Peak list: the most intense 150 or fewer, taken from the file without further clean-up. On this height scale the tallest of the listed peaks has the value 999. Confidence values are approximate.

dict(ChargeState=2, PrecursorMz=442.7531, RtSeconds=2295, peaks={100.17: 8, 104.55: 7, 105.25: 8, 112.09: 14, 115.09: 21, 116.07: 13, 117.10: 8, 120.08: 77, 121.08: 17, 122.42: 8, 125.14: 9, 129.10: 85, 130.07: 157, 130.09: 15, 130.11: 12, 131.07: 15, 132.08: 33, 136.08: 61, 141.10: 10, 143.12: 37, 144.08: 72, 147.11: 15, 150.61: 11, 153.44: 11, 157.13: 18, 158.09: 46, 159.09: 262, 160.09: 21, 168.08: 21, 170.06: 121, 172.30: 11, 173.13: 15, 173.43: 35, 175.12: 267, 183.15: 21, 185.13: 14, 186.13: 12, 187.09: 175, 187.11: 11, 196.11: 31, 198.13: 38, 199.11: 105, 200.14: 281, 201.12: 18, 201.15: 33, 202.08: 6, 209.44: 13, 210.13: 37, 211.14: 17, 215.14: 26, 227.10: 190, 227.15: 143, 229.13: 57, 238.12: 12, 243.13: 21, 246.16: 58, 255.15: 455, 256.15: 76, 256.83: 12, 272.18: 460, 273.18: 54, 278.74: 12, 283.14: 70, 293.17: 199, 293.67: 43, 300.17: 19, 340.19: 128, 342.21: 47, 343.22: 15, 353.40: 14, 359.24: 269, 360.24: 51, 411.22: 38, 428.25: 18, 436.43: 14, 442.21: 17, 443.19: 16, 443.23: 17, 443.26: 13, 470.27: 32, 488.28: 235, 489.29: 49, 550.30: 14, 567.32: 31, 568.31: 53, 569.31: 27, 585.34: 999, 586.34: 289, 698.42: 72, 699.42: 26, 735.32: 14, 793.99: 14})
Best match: WLPELAR
How sure: 0.25
Close rivals: WIPEIAR (0.25); WIPELAR (0.25); WLPEIAR (0.25)
These differ only by I and L, which have the same mass.
Observed mass: 883.492 Da
Peaks accounted for for the first candidate: imm. R-NH3 at 112.09, LA-CO internal at 157.13, y1-NH3 at 158.09, imm. W at 159.09, imm. W 13C at 160.09, y1 at 175.12, LP-CO internal at 183.15, LA internal at 185.13, PE-CO internal at 199.11, LP internal at 211.14, EL-CO internal at 215.14, PE internal at 227.10, y2-NH3 at 229.13, EL internal at 243.13, y2 at 246.16, a2 at 272.18, a2 13C at 273.18, y5^2+ at 293.17, y5^2+ 13C at 293.67, b2 at 300.17, LPE internal at 340.19, y3-NH3 at 342.21, y3-NH3 13C at 343.22, y3 at 359.24, y3 13C at 360.24, PELA internal at 411.22, y4-H2O at 470.27, y4 at 488.28, y4 13C at 489.29, y5-H2O at 567.32, y5-NH3 at 568.31, y5-NH3 13C at 569.31, y5 at 585.34, y5 13C at 586.34, y6 at 698.42, y6 13C at 699.42

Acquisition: The peptides come from proteins digested with trypsin. Spectra were recorded on Orbitrap Fusion using HCD fragmentation.